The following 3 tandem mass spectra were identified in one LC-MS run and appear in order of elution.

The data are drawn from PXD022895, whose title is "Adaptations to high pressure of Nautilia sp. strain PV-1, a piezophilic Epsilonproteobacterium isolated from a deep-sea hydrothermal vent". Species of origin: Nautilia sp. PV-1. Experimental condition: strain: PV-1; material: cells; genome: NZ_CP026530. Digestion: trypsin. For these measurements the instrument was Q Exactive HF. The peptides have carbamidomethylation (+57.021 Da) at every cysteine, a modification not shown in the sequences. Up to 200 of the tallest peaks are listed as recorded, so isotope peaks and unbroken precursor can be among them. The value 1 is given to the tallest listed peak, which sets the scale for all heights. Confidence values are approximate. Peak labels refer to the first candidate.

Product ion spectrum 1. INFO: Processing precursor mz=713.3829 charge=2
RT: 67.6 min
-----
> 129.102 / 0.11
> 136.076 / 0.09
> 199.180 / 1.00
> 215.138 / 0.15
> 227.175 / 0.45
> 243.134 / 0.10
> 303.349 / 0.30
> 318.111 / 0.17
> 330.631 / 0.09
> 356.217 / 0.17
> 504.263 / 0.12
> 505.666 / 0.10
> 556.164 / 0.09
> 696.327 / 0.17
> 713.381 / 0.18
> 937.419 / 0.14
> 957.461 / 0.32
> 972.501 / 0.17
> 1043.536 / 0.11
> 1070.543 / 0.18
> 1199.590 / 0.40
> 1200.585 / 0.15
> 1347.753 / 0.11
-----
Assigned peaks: 504.263 -> y4 | 957.461 -> y8 | 1070.543 -> y9 +I | 1199.590 -> y10 +E | 227.175 -> b2 +LI | 356.217 -> b3 +E | 199.180 -> a2 | 713.381 -> p++ | 215.138 -> internal IE-CO | 243.134 -> internal IE | 1200.585 -> y10 iso1
Possible sequences:
1) LIEISQTHELKD (highly likely, 90%)
Calculated monoisotopic mass: 1424.7511 Da | Explained intensity: 66% | Bonds covered: 4 of 11 | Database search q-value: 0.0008

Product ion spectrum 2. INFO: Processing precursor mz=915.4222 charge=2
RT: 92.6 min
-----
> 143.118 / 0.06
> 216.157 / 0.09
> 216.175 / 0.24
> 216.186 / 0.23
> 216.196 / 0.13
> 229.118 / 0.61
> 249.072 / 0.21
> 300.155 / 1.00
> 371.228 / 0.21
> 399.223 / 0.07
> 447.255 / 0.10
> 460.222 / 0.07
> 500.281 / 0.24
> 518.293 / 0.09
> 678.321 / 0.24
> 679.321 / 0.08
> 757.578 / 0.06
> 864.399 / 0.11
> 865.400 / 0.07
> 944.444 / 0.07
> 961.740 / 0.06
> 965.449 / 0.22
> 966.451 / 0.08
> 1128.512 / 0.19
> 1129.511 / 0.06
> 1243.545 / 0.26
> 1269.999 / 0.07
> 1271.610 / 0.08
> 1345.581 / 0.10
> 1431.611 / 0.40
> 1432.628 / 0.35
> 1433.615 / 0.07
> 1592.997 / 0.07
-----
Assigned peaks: 447.255 -> y4 | 518.293 -> y5 +A | 678.321 -> y6 +C | 864.399 -> y7 +W | 965.449 -> y8 +T | 1128.512 -> y9 +Y | 1243.545 -> y10 +D | 1431.611 -> y12 +ST | 229.118 -> b2 +ID | 300.155 -> b3 +A | 399.223 -> b4 +V | 500.281 -> y5-H2O | 371.228 -> a4 | 679.321 -> y6 iso1 | 865.400 -> y7 iso1 | 966.451 -> y8 iso1 | 1129.511 -> y9 iso1
Possible sequences:
1) IDAVSTDYTWCATQAK (almost certain, 99%)
Calculated monoisotopic mass: 1828.8302 Da | Explained intensity: 67% | Bonds covered: 10 of 15 | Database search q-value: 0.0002

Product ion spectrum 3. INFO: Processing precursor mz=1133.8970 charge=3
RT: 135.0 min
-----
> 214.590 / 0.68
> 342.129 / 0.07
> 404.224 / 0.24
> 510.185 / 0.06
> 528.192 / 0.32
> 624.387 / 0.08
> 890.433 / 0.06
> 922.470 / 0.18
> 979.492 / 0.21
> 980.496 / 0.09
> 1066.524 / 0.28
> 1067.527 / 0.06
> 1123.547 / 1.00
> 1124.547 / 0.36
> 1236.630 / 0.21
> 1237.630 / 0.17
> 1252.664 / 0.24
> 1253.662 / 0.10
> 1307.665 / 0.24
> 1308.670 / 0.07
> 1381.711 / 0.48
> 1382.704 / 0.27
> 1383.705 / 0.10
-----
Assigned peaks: 404.224 -> y4 | 922.470 -> y9 | 979.492 -> y10 +G | 1066.524 -> y11 +S | 1123.547 -> y12 +G | 1236.630 -> y13 +I | 1307.665 -> y14 +A | 624.387 -> b5 | 1252.664 -> b12 | 1381.711 -> b13 +E | 890.433 -> b17++ | 342.129 -> internal PED | 528.192 -> internal PEDGE | 980.496 -> y10 iso1 | 1067.527 -> y11 iso1 | 1124.547 -> y12 iso1 | 1237.630 -> y13 iso1 | 1253.662 -> b12 iso1 | 1308.670 -> y14 iso1 | 1382.704 -> b13 iso1 | 1383.705 -> b13 iso2
Possible sequences:
1) HIFILSGNGDVVEPEDGELAAIGSGGNYAISAAR (highly likely, 90%)
Calculated monoisotopic mass: 3398.6743 Da | Explained intensity: 87% | Bonds covered: 11 of 33 | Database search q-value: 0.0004